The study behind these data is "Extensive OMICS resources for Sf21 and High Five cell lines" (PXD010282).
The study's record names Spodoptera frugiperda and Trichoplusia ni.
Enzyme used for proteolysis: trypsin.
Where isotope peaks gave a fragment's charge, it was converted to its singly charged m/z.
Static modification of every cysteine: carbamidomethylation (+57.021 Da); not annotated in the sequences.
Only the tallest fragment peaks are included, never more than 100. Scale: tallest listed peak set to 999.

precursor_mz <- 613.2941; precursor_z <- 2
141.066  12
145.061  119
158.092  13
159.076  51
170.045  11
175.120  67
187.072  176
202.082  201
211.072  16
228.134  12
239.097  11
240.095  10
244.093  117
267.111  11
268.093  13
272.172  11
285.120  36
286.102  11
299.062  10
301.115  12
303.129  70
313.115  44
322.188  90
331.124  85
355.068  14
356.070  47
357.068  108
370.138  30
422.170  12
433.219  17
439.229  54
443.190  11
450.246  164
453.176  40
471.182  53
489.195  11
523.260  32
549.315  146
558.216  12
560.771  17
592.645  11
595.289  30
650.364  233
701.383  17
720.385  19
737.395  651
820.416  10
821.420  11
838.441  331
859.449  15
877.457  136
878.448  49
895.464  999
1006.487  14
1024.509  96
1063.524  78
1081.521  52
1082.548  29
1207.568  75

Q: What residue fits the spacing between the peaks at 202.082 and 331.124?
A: The observed gap, 129.042, agrees with the residue mass of glutamate (E), 129.043.

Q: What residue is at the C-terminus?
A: Arginine, i.e. R.

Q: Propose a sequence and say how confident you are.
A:
* SGGEGTSTVQFR: 99%

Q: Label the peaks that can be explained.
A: internal GT-H2O = 141.07; b2+ = 145.06; y1-NH3+ = 158.09; internal GT = 159.08; y1+ = 175.12; internal GE = 187.07; b3+ = 202.08; internal VQ = 228.13; internal GGE = 244.09; internal GGEG = 301.12; a4+ = 303.13; b4-H2O+ = 313.12; y2+ = 322.19; b4+ = 331.12; b5-H2O+ = 370.14; y3-NH3+ = 433.22; y8-H2O++ = 439.23; y3+ = 450.25; b6-H2O+ = 471.18; b6+ = 489.20; y4+ = 549.32; b7-H2O+ = 558.22; y11-H2O++ = 560.77; y5+ = 650.36; y6+ = 737.40; y7-NH3+ = 821.42; y7+ = 838.44; y8-H2O+ = 877.46; y8+ = 895.46; y9-H2O+ = 1006.49; y9+ = 1024.51; y10-H2O+ = 1063.52; y10+ = 1081.52

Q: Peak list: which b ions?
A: b2, b3, b4 and b6.

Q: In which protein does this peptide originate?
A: Exocyst complex component 2 (LOC118262775, A0A9R0DUR2, Spodoptera frugiperda), residues 76 to 87 (other genes whose proteins hold it: 2).

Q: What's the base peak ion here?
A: m/z 895.464 is y8+: the last 8 residues (GTSTVQFR), charge 1+.